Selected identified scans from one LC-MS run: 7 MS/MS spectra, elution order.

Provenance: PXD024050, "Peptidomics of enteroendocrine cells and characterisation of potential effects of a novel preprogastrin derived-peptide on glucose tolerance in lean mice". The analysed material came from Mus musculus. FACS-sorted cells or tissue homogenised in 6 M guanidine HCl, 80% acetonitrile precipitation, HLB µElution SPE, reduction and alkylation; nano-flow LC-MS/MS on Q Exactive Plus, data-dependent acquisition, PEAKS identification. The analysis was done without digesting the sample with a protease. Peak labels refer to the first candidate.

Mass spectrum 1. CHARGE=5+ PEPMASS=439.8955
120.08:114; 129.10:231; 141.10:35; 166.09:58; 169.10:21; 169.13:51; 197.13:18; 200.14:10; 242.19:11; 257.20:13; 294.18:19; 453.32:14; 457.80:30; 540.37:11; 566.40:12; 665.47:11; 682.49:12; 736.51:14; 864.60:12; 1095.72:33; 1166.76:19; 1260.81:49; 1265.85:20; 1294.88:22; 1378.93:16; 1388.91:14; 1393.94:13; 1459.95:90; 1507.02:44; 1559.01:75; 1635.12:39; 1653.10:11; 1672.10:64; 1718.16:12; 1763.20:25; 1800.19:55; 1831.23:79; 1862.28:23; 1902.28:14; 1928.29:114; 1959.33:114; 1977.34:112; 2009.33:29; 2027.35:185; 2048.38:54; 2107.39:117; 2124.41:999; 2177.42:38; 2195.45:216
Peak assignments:
166.09: y1
294.18: y2
1260.81: y11
1388.91: y12
1459.95: y13
1559.01: y14
1672.10: y15
1800.19: y16
1928.29: y17
2027.35: y18
2124.41: y19
169.10: b2
736.51: b7
1902.28: b18
2107.39: y19-NH3
141.10: a2
2195.45: p
169.13: int PV-CO
197.13: int PV
200.14: int AK
242.19: int KL
257.20: int KK
453.32: int PVKK
566.40: int PVKKL
665.47: int PVKKLV
120.08: imm. F
Interpretation: APVKKLVAKGGKKKKQVLKF
P(correct): 0.99
Also possible: none
Calculated monoisotopic mass: 2194.4405 Da
Intensity explained: 71%
Protein match: Large ribosomal subunit protein eL22 (Rpl22, P67984)
Location: 2-21
Taxon: Mus musculus

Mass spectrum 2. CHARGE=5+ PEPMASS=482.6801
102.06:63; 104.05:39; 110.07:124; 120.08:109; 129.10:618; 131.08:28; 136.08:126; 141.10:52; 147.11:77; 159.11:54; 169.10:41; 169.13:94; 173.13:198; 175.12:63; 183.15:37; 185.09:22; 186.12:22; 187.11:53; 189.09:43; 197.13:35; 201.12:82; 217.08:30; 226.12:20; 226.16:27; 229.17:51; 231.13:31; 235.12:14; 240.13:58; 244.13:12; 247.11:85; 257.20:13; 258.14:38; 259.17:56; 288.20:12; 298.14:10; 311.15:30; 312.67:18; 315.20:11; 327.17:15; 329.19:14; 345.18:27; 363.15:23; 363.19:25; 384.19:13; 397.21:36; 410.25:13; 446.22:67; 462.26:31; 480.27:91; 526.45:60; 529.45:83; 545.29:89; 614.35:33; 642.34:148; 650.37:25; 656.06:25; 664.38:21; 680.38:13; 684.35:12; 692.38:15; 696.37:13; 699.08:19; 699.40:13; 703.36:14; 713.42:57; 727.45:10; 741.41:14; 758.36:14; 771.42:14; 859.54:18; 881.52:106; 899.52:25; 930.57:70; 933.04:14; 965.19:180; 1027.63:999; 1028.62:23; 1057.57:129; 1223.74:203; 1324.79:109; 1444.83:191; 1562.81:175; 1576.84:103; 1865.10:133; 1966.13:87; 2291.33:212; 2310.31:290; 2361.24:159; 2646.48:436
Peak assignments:
147.11: y1
363.19: y3
462.26: y4
859.54: y7
930.57: y8
1027.63: y9
1223.74: y11
1324.79: y12
1865.10: y17
933.04: y17++
1966.13: y18
656.06: y18+++
2310.31: y21
187.11: b2
545.29: b5
642.34: b6
741.41: b7
129.10: y1-H2O
258.14: y2-H2O
345.18: y3-H2O
713.42: y6-H2O
169.10: b2-H2O
298.14: b3-H2O
312.67: b6-H2O++
159.11: a2
614.35: a6
446.22: int SEKT
102.06: imm. E
Interpretation: VSEKTPVSEKTPVPAKRLVSEK
P(correct): 0.99
Also possible: none
Calculated monoisotopic mass: 2408.3639 Da
Intensity explained: 47%
Protein match: Ladinin-1 (Lad1, P57016)
Location: 183-204
Taxon: Mus musculus

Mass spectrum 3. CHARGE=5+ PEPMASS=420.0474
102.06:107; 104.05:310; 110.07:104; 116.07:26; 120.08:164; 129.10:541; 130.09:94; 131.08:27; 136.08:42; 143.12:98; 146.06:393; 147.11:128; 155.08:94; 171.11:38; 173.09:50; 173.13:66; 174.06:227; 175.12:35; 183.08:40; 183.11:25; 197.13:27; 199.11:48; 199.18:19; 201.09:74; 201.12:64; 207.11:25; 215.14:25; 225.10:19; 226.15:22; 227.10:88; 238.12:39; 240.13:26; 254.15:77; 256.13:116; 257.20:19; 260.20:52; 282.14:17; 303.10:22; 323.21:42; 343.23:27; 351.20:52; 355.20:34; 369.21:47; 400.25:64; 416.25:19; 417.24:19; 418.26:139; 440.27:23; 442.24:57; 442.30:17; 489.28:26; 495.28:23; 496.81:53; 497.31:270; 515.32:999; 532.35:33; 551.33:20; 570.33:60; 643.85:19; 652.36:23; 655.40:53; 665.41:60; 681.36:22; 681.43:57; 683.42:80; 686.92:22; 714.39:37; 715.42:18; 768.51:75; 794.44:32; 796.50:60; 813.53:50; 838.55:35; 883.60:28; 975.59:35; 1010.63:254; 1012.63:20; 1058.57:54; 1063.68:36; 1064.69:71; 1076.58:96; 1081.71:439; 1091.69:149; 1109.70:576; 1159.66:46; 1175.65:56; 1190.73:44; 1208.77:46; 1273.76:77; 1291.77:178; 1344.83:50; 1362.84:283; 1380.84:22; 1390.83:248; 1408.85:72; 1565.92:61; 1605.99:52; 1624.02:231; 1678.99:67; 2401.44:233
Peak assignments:
147.11: y1
260.20: y2
418.26: y4
515.32: y5
174.06: b1
303.10: b2
129.10: y1-H2O
130.09: y1-NH3
343.23: y3-H2O
400.25: y4-H2O
201.12: y4-NH3++
497.31: y5-H2O
1605.99: y15-H2O
146.06: a1
238.12: int PGT-H2O
254.15: int VPG
256.13: int PGT
355.20: int PEK
369.21: int ATVP
102.06: imm. E
104.05: imm. M
Interpretation: [+42.0106]-MEAVPEKKKKVATVPGTLK
P(correct): 0.90
Also possible: none
Calculated monoisotopic mass: 2095.2075 Da
Intensity explained: 40%
Protein match: Large ribosomal subunit protein uL30 (Rpl7, P14148)
Location: 1-19
Taxon: Mus musculus

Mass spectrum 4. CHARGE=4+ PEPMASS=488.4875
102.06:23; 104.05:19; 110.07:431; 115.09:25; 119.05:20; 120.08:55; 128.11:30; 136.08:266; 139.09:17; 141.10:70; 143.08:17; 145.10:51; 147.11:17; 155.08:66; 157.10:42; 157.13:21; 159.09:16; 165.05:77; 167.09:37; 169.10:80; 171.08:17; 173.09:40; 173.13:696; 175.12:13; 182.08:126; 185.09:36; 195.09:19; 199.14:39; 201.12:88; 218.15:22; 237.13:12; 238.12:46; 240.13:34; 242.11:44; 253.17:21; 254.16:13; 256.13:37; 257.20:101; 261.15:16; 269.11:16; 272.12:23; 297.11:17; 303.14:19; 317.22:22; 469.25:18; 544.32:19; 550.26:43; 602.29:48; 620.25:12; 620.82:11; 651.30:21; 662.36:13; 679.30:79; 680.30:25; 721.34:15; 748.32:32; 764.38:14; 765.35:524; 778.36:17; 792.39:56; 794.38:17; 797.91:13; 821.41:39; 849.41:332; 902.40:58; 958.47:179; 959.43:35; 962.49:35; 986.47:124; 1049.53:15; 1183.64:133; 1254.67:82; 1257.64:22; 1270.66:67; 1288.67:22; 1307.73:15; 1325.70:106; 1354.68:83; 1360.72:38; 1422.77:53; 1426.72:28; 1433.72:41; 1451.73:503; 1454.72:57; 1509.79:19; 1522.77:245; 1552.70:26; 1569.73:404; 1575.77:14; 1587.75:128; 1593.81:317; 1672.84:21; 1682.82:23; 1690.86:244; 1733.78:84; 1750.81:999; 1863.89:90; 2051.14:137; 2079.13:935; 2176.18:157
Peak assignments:
182.08: y1
297.11: y2
765.35: y6
902.40: y7
959.43: y8
1587.75: y13
794.38: y13++
1750.81: y14
1863.89: y15
201.12: b2
1049.53: b9
748.32: y6-NH3
1569.73: y13-H2O
1733.78: y14-NH3
173.13: a2
167.09: int GH-CO
195.09: int GH
254.16: int PR
469.25: int PRSQ
550.26: int YRTE
102.06: imm. E
110.07: imm. H
136.08: imm. Y
Interpretation: SLYRTEELGHPRSQDY
P(correct): 0.99
Also possible: none
Calculated monoisotopic mass: 1949.9232 Da
Intensity explained: 43%
Protein match: Inorganic pyrophosphatase 2, mitochondrial (Ppa2, Q91VM9)
Location: 28-43
Taxon: Mus musculus

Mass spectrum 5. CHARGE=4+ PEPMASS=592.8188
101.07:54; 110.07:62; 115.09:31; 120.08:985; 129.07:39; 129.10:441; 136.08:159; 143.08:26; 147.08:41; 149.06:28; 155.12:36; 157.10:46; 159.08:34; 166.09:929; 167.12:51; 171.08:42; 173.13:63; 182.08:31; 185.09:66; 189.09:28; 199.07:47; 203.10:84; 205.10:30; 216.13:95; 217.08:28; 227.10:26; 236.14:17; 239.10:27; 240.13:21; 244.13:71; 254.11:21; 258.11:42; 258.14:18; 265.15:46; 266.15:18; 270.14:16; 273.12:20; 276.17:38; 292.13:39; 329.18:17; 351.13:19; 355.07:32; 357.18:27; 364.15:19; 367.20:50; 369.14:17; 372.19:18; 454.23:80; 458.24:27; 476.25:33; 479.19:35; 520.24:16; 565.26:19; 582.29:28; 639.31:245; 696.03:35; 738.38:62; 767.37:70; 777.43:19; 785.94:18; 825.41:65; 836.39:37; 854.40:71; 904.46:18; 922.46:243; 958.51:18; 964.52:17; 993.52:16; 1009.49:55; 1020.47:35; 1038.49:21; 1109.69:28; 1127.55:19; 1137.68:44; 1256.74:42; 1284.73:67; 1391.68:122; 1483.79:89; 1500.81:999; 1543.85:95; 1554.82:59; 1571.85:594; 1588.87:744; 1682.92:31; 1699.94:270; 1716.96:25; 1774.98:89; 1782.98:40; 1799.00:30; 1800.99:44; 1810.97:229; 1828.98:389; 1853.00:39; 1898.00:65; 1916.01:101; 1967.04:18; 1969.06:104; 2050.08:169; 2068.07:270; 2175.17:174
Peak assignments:
166.09: y1
265.15: y2
1137.68: b9
1284.73: b10
1500.81: b12
1571.85: b13
1699.94: b14
1828.98: b15
1916.01: b16
958.51: b16++
1483.79: b12-NH3
1554.82: b13-NH3
777.43: b13-H2O++
1682.92: b14-NH3
1810.97: b15-H2O
1898.00: b16-H2O
993.52: b17-NH3++
1256.74: a10
1543.85: a13
1800.99: a15
171.08: int ST-H2O
185.09: int TT-H2O
189.09: int ST
199.07: int TD-H2O
203.10: int TT
217.08: int TD
240.13: int KE-H2O
258.14: int KE
329.18: int AKE
364.15: int FTD
110.07: imm. H
120.08: imm. F
Interpretation: MIRRHKTTIFTDAKESSTVF
P(correct): 0.90
Also possible: none
Calculated monoisotopic mass: 2367.2369 Da
Intensity explained: 54%
Protein match: Elongin-B (Elob, P62869)
Location: 6-25
Taxon: Mus musculus

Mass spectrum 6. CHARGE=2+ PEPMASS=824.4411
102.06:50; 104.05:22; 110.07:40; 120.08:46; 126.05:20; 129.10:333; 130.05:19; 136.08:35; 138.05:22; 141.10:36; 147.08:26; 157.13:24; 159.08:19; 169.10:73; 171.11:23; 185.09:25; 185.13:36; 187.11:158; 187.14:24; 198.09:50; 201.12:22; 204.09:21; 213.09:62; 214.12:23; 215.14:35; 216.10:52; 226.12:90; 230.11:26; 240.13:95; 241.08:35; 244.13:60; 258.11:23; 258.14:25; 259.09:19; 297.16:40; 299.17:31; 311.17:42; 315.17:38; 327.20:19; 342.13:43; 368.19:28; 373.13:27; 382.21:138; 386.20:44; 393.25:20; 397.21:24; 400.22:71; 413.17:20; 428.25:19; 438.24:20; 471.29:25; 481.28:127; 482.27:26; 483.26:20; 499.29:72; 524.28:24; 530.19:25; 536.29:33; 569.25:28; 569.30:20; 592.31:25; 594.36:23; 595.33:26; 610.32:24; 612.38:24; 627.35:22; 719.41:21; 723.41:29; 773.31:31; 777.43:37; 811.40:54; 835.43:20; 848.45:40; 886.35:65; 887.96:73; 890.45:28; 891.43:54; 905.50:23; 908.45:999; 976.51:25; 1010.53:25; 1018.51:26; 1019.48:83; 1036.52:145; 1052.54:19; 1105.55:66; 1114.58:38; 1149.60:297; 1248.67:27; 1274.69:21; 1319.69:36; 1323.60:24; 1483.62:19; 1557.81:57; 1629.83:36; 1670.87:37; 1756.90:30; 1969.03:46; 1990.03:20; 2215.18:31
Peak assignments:
811.40: y7
908.45: y8
1036.52: y9
1149.60: y10
1248.67: y11
185.13: b2
299.17: b3
400.22: b4
499.29: b5
612.38: b6
130.05: y1-H2O
258.11: y2-H2O
259.09: y2-NH3
890.45: y8-H2O
891.43: y8-NH3
1018.51: y9-H2O
1019.48: y9-NH3
382.21: b4-H2O
481.28: b5-H2O
594.36: b6-H2O
157.13: a2
471.29: a5
141.10: int PA-CO
169.10: int PA
198.09: int NT-H2O
201.12: int TV
216.10: int NT
226.12: int QP
297.16: int NTV-H2O
315.17: int NTV
428.25: int INTV
536.29: int PPANR
102.06: imm. E
Interpretation: AINTVLQPPANRPQE
P(correct): 0.99
Also possible: none
Calculated monoisotopic mass: 1646.8740 Da
Intensity explained: 53%
Protein match: Transforming growth factor-beta-induced protein ig-h3 (Tgfbi, P82198)
Location: 627-641
Taxon: Mus musculus

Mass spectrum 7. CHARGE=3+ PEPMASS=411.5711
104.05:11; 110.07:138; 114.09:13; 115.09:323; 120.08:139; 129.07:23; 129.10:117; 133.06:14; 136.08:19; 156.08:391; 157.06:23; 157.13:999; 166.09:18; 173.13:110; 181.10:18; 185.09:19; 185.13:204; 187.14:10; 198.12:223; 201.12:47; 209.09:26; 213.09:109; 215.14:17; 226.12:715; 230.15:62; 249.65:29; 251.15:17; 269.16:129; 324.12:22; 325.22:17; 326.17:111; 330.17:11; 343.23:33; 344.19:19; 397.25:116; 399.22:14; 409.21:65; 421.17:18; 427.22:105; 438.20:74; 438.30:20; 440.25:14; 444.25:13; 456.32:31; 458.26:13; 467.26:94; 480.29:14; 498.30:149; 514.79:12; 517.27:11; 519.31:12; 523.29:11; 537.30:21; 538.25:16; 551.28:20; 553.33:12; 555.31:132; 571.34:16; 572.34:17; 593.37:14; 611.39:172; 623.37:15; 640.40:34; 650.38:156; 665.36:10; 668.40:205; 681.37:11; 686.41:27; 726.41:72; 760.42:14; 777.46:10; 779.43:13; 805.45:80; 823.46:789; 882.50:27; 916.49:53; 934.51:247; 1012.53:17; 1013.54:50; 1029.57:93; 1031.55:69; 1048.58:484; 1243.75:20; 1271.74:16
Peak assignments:
156.08: y1
269.16: y2
397.25: y3
498.30: y4
249.65: y4++
611.39: y5
726.41: y6
823.46: y7
1048.58: y9
185.13: b2
251.15: y2-H2O
480.29: y4-H2O
593.37: y5-H2O
805.45: y7-H2O
467.26: y8-H2O++
1031.55: y9-NH3
157.13: a2
185.09: int PD-CO
187.14: int LT-CO
198.12: int PQ-CO
213.09: int PD
215.14: int LT
226.12: int PQ
230.15: int TK
325.22: int LTK-H2O
326.17: int PDL
330.17: int DLT
343.23: int LTK
427.22: int PDLT
438.20: int PQPD
456.32: int LTKL
551.28: int PQPDL
555.31: int PDLTK
668.40: int PDLTKL
110.07: imm. H
Interpretation: AIPQPDLTKLH
P(correct): 0.99
Also possible: none
Calculated monoisotopic mass: 1231.6925 Da
Intensity explained: 74%
Protein match: Poly(rC)-binding protein 2 (Pcbp2, Q61990)
Location: 233-243
Taxon: Mus musculus